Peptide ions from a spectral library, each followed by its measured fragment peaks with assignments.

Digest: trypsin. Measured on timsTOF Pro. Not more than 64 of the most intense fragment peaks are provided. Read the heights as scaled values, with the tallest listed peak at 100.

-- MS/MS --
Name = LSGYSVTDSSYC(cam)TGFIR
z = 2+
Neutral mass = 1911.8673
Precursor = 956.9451
m/e	height (%)	Ion
258.14	2.1	b3
300.19	2.4
377.15	4.3
393.21	5.5
408.22	3.0
418.24	2.7	y3-NH3
448.22	3.1
476.22	5.6
480.24	3.2
488.25	2.4
490.23	4.1	b5-H2O
492.29	2.5	y4
492.31	3.8
494.22	5.6
561.30	3.6
575.63	3.6
577.24	3.6
577.26	2.9
579.31	8.1	a6
580.40	2.2
593.34	6.4	y5
607.30	9.7	b6
627.29	2.3
643.77	3.9
645.36	2.4
663.34	5.3
692.81	7.6
708.35	4.5	b7
708.40	2.2
748.34	3.0
753.37	5.8	y6
759.36	3.3
805.37	5.2	b8-H2O
806.95	2.3
821.85	2.7
823.38	8.6	b8
828.88	3.3
833.34	2.9
841.78	2.2
847.88	2.5	y15-H2O²⁺
891.39	2.1	y16-H2O²⁺
900.39	4.3	y16²⁺
916.43	3.7	y7
926.44	2.2
927.94	2.2
948.33	2.4
949.42	2.0
949.49	2.3
997.44	2.2	b10
1004.46	6.8
1090.50	9.1	y9
1205.51	5.8	y10
1306.57	25.3	y11
1353.58	2.4
1406.63	2.1
1420.28	2.3
1460.60	2.1	b14-H2O
1483.31	2.7
1492.68	7.0	y13
1493.68	11.3	y13+i
1527.65	3.5
1712.74	10.1	y15
1894.89	9.5
1912.87	100.0	precursor
Assignment confidence: very strong, 99%

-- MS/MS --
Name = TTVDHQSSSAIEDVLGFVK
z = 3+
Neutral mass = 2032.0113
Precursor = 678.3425
m/e	height (%)	Ion
246.18	3.9	y2
255.14	4.4
310.64	5.0
381.15	5.2	int(DHQ)
385.67	4.1
405.17	6.2
410.21	4.2
447.22	4.0
450.27	13.7	y4
458.21	3.9
489.71	7.7
490.24	4.9
499.21	6.1	b10-NH3²⁺
533.28	3.8
539.27	3.6
542.63	6.1
554.27	5.1
563.35	38.1	y5
568.33	3.8
589.23	4.4
613.25	4.2
631.36	4.7
636.27	5.7
659.28	4.1
661.32	10.3
662.42	20.7	y6
665.29	3.8	b6-NH3
666.67	4.0
671.25	3.7
682.31	12.8	b6
683.09	4.3
686.31	6.5
686.80	5.0
699.30	4.9
700.84	5.3
705.29	3.6
715.30	5.2
769.34	12.6	b7
771.37	5.9
777.45	73.9	y7
838.36	11.8	b8-H2O
888.48	16.3	y8-H2O
898.38	4.9
906.49	100.0	y8
906.91	3.8
907.39	11.7
913.39	8.3
924.40	16.1
925.40	51.1	b9-H2O
925.43	5.6
943.40	29.2	b9
950.42	3.9
978.43	6.6
986.45	12.8	a10
996.44	24.7	b10-H2O
1014.44	78.6	b10
1019.57	33.1	y9
1070.43	3.7
1082.52	3.9
1090.61	6.7	y10
1127.53	4.1	b11
1128.55	5.7
1639.68	8.7
1787.80	7.8
Assignment confidence: very strong, 99%

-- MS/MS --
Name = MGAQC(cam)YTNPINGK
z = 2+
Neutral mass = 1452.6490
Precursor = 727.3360
m/e	height (%)	Ion
257.12	7.5	int(GAQ)
260.10	10.9	b3
289.09	10.3
296.10	7.3
318.18	42.6	y3
325.18	8.6	int(NPI)
360.13	6.8	int(AQC(cam))
360.17	6.7
388.16	10.4	b4
422.15	8.1
455.17	6.3
457.18	7.9
479.19	7.1
486.21	7.7
511.28	18.0	y5-NH3
523.21	6.2
528.31	100.0	y5
533.75	8.0	y9²⁺
535.25	9.1
545.22	6.4
548.19	23.9	b5
551.73	6.9
561.22	6.7
587.34	6.7
588.78	10.2	y10-H2O²⁺
589.77	12.1
601.27	6.4
608.21	7.8
638.24	7.9
642.35	36.6	y6
649.24	8.2
653.18	7.7
657.24	7.8
662.24	10.0
667.25	19.3
686.31	7.7
687.26	18.3
700.31	23.0
700.78	7.9
710.32	17.9
712.25	7.1
718.82	37.9	precursor-NH3²⁺
719.28	17.3
743.40	79.4	y7
757.40	16.3
827.29	6.7
906.46	57.4	y8
909.33	8.2	b8-NH3
926.35	17.1	b8
1043.53	8.6
1066.50	37.8	y9
1188.57	16.4
1194.55	24.9
1194.56	9.5	y10
1229.55	10.2
1285.47	14.7
1322.62	8.2	y12
1329.50	20.7
1356.52	26.3
1373.52	48.2
1391.54	11.6
1410.53	19.5
1418.54	13.8
1454.64	77.5
Assignment confidence: very strong, 99%

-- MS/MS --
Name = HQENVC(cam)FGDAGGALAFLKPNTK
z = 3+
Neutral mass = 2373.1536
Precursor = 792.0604
m/e	height (%)	Ion
249.16	3.3
321.12	2.5
384.66	2.7	b6²⁺
385.15	2.5
424.25	2.8	y7²⁺
441.24	3.0	y4-H2O
459.25	21.8	y4
544.21	8.1	b9²⁺
544.70	2.5
587.35	10.6	y5
608.27	21.7	b5
608.74	3.0
610.27	4.2
636.76	5.8	b12²⁺
642.84	2.4
644.87	3.7
672.27	3.1	b13²⁺
672.77	5.3
677.27	2.5
680.38	2.7
700.44	9.3
736.27	3.1
751.29	2.6	b6-NH3
768.29	14.0
776.45	11.5
786.05	4.3	precursor-H2O³⁺
803.93	2.7	y16²⁺
825.36	3.6
847.50	12.8	y7
850.50	2.5
905.49	3.1
915.37	6.2	b7
917.53	3.4
918.53	18.5	y8
920.50	3.1
972.40	3.1
1000.49	3.8
1031.62	10.1	y9
1031.63	4.3
1056.53	2.5
1087.42	5.5	b9
1090.42	2.4
1103.66	4.9
1125.57	2.9
1158.46	8.5	b10
1169.63	3.1
1178.61	3.2
1216.46	7.5
1216.70	6.0	y12
1272.50	3.1	b12
1273.49	17.5
1307.70	3.8
1527.66	6.2	b15
1539.60	4.2
1580.92	12.7
1582.69	6.3
1584.84	28.0
1766.89	3.9	y17
1979.99	3.3	y19
2238.08	5.6
2358.14	8.3
2373.84	2.9
2374.15	100.0	precursor
2377.27	15.6
Assignment confidence: very strong, 99%